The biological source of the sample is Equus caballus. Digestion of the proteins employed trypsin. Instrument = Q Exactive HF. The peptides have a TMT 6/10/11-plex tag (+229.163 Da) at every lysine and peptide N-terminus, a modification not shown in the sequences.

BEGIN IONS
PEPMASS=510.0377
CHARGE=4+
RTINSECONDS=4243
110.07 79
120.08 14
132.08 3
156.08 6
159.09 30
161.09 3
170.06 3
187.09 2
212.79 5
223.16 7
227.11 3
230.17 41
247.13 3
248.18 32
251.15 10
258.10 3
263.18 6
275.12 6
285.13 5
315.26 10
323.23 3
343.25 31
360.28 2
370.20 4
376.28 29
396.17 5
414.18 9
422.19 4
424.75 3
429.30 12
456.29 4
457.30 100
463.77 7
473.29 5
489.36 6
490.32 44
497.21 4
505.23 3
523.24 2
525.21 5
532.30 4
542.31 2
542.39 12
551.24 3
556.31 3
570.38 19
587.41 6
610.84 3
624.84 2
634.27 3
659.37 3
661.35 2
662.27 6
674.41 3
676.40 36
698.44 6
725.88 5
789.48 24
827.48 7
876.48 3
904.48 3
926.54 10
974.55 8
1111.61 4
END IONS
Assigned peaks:
  110.07 immonium H
  120.08 immonium F
  159.09 immonium W
  223.16 HL-CO internal
  230.17 whole tag
  247.13 HH-CO internal
  251.15 HL internal
  275.12 HH internal
  285.13 FH internal
  315.26 a1
  343.25 b1
  376.28 y1
  396.17 EFH-H2O internal
  414.18 EFH internal
  422.19 FHH internal
  429.30 a2
  457.30 b2
  463.77 y5++
  473.29 y2-NH3
  490.32 y2
  532.30 y6++
  542.39 a3
  551.24 EFHH internal
  556.31 b7++
  570.38 b3
  624.84 b8++
  659.37 y3-NH3
  661.35 y8-H2O++
  676.40 y3
  698.44 b4
  725.88 y9-NH3++
  789.48 y4
  827.48 b5
  926.54 y5
  974.55 b6
  1111.61 b7
Top hit: LNLQEFHHLWNK - high, 99%
Modified residues: only the fixed ones | Formula: C90[13C]8H147N23[15N]2O22 | Monoisotopic mass: 2036.1362 Da | Explained intensity: 82% | Bond coverage: 11 of 11 | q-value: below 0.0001 | Organism: Equus caballus | Neutral mass: 2036.122 Da | Residues the ladder does not order: none